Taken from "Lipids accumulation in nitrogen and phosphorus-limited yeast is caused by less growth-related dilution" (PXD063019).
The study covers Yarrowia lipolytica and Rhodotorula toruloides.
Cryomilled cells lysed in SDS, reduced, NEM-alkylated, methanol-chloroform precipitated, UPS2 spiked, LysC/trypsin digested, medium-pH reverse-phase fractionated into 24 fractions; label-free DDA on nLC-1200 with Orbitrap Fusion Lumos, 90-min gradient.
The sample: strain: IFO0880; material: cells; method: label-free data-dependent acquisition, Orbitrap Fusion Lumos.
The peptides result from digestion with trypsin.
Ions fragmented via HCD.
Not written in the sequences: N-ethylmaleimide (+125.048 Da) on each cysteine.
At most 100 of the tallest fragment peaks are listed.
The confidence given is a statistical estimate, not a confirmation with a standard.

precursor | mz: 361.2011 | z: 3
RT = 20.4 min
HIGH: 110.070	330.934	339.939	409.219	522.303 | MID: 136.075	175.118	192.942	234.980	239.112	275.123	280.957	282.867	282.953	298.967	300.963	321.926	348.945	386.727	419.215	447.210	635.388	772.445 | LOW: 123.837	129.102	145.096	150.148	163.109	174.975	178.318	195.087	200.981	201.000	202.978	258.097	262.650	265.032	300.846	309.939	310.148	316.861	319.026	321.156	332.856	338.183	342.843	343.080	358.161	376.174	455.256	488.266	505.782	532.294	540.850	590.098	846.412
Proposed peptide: ATHHILAYR - secure, 99%
Molecular formula: C49H76N16O12; Monoisotopic mass: 1080.5829 Da; Error: -1.3 ppm; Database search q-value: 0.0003
Explained peaks: 175.118 is y1; 338.183 is y2; 409.219 is y3; 522.303 is y4; 635.388 is y5; 772.445 is y6; 386.727 is y6++; 455.256 is y7++; 505.782 is y8++; 310.148 is b3; 447.210 is b4; 321.156 is y2-NH3; 145.096 is a2; 419.215 is a4; 358.161 is internal-THH-H2O; 376.174 is internal-THH; 110.070 is Imm-H; 136.075 is Imm-Y